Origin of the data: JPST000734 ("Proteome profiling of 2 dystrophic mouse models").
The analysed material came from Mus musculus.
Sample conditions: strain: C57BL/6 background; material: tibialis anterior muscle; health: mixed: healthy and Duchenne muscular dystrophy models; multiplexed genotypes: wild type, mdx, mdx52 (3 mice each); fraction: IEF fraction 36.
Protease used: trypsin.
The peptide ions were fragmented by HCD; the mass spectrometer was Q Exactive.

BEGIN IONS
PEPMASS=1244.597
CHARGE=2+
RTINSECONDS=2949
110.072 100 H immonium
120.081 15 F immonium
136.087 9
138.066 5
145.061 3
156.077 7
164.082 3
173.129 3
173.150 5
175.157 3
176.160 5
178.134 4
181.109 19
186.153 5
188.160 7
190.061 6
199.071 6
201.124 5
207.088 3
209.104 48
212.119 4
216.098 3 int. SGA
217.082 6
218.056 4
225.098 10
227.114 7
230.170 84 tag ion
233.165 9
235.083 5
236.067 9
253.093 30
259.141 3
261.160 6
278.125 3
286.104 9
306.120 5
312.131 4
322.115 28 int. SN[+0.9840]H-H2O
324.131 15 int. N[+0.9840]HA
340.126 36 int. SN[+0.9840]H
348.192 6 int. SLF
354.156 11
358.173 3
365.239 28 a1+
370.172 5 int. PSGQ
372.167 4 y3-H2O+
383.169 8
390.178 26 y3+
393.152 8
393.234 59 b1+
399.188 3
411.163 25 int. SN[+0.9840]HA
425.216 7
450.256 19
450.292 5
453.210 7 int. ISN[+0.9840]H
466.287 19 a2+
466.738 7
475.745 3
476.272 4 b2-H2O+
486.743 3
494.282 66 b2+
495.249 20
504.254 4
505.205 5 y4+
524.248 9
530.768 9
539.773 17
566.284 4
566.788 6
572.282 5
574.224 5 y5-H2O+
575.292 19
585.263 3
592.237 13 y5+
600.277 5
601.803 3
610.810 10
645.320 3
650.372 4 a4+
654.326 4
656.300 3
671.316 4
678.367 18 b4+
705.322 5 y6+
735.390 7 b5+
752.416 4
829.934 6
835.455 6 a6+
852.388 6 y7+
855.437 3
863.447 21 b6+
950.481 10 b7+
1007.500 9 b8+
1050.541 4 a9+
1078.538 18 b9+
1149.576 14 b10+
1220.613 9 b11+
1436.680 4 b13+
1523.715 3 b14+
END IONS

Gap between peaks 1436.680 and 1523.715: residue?
With a residue mass of 87.032, serine (S) matches the gap of 87.035.

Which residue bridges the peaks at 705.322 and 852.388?
Observed difference: 147.066. Matching residue: phenylalanine (F). Residue mass: 147.068.

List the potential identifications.
[+229.1629]-YTPSGQSGAAASESLFISN[+0.9840]HAY, near certain

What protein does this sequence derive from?
Fructose-bisphosphate aldolase A (Aldoa, P05064), residues 343 to 364.

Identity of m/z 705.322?
The peak at m/z 705.322 belongs to y6+, i.e. the last 6 residues (ISNHAY), charge 1+.